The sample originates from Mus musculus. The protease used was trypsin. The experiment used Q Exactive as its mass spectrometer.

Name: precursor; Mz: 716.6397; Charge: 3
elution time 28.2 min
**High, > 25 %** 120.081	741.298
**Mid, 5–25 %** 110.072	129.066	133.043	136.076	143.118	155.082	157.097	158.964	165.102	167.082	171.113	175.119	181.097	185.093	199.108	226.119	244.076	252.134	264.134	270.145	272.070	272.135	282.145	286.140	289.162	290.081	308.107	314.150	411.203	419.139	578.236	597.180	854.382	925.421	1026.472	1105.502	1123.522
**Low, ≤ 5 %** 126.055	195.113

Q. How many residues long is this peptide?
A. 17 residues long.

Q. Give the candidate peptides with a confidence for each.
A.
  EC[+57.0215]FC[+57.0215]PPSFPTALYC[+57.0215]ENR	99%

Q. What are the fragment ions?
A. [(120.08, "Imm-F"), (741.30, "y(5)"), (1123.52, "y(9)"), (272.07, "b(2)-18"), (181.10, "PT-18 internal"), (171.11, "PT-28 internal"), (264.13, "PPS-18 internal"), (925.42, "y(7)"), (854.38, "y(6)"), (289.16, "y(2)"), (136.08, "Imm-Y"), (578.24, "y(4)"), (252.13, "PTA-18 internal"), (290.08, "b(2)"), (133.04, "Imm-C(cam)"), (175.12, "y(1)"), (282.15, "PPS internal"), (167.08, "PS-18 internal"), (1026.47, "y(8)"), (419.14, "b(3)-18"), (270.15, "PTA internal"), (1105.50, "y(9)-18"), (597.18, "b(4)"), (199.11, "PT internal"), (185.09, "PS internal"), (272.14, "y(2)-17"), (157.10, "PS-28 internal"), (308.11, "C[+57.0215]F internal"), (195.11, "PP internal")]